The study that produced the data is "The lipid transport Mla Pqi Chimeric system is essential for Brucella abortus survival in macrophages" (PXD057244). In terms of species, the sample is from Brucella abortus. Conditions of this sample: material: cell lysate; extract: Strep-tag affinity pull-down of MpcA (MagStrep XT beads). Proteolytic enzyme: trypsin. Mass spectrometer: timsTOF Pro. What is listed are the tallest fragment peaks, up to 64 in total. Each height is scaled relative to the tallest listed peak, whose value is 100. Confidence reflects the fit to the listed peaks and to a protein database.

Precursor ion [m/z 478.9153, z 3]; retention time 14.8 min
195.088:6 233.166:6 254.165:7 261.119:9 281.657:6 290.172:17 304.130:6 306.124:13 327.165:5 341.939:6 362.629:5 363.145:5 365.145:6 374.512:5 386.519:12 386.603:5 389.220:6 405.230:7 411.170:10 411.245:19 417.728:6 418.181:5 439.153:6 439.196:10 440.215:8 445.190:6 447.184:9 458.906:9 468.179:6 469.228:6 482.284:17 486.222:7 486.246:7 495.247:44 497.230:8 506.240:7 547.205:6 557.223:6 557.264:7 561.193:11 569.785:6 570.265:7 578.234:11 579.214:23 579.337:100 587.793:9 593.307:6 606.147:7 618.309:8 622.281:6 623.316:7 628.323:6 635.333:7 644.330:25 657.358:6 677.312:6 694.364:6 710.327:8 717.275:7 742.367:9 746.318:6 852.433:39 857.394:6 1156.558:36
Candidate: FLQGHGTDPAHVR
Probability correct: 0.99
Modified residues: none | Elemental formula: C63H95N21O18 | Explained intensity: 49% | Neutral mass: 1433.724 Da
Annotation: 411.245 -> y3; 482.284 -> y4; 579.337 -> y5; 290.172 -> y5++; 694.364 -> y6; 852.433 -> y8; 495.247 -> y9++; 587.793 -> y11++; 644.330 -> y12++; 389.220 -> b3; 281.657 -> y5-NH3++; 486.246 -> y9-H2O++; 1156.558 -> y11-H2O; 635.333 -> y12-H2O++; 233.166 -> a2; 195.088 -> internal GH